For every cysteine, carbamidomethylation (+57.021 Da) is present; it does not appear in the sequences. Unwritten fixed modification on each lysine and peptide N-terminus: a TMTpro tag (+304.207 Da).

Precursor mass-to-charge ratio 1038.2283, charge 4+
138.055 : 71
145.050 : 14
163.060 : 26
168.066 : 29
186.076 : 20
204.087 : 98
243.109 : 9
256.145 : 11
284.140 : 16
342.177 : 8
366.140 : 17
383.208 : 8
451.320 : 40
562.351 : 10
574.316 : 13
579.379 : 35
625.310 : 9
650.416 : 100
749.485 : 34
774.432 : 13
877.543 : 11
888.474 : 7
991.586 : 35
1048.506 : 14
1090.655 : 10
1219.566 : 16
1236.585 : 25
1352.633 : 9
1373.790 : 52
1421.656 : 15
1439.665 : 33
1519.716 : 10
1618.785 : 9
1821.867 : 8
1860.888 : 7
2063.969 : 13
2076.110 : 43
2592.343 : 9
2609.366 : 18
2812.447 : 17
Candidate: GPDLSN[+1540.5285]CTSPWVNQVAQK
Match probability: 90%
Chemical formula: C159[13C]14H279N29[15N]4O80S
Calculated mass: 4148.8850 Da
Error: -0.2 ppm
Bond coverage: 12 of 17
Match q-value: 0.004
Protein: Adhesion G protein-coupled receptor L1 (Adgrl1, O88917)
Organism: Rattus norvegicus
Neutral mass: 4148.884 Da
Residues the ladder does not order: G1-D3, L4-S5, T8-S9, P10-W11
Ions assigned: {"650.416": "y(3)", "204.087": "ox HexNAc", "138.055": "ox HexNAc fragment", "1373.790": "y(9)", "451.320": "y(1)", "579.379": "y(2)", "991.586": "y(6)", "749.485": "y(4)", "168.066": "ox HexNAc-2H2O", "1236.585": "b(9)", "186.076": "ox HexNAc-H2O", "2609.366": "Y0", "2812.447": "Y1", "366.140": "ox HexHexNAc", "1219.566": "b(9)-NH3", "284.140": "internal PW", "1048.506": "b(7)", "574.316": "b(3)", "774.432": "b(5)", "877.543": "y(5)", "256.145": "internal PW-CO", "562.351": "y(2)-NH3", "1519.716": "b(11)", "1090.655": "y(7)", "1618.785": "b(12)", "625.310": "internal PWVNQ", "243.109": "internal NQ", "342.177": "internal VNQ", "383.208": "internal PWV", "888.474": "b(6)", "1860.888": "b(14)"}

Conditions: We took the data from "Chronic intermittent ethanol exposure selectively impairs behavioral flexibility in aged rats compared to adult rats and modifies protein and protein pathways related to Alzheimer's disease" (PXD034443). Source organism: Rattus norvegicus. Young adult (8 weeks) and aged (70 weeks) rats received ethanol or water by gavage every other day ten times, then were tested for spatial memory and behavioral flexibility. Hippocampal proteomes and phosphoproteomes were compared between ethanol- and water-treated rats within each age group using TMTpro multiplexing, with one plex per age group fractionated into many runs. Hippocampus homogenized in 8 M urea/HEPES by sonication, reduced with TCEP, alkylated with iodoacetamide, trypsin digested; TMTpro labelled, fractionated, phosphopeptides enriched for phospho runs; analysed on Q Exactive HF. Recorded for this sample: material: hippocampus; time: young adult (8 weeks old at start); tmt mix: ethanol gavage and water gavage rats; fraction: 3. Proteins were digested with trypsin. MS instrument: Q Exactive HF.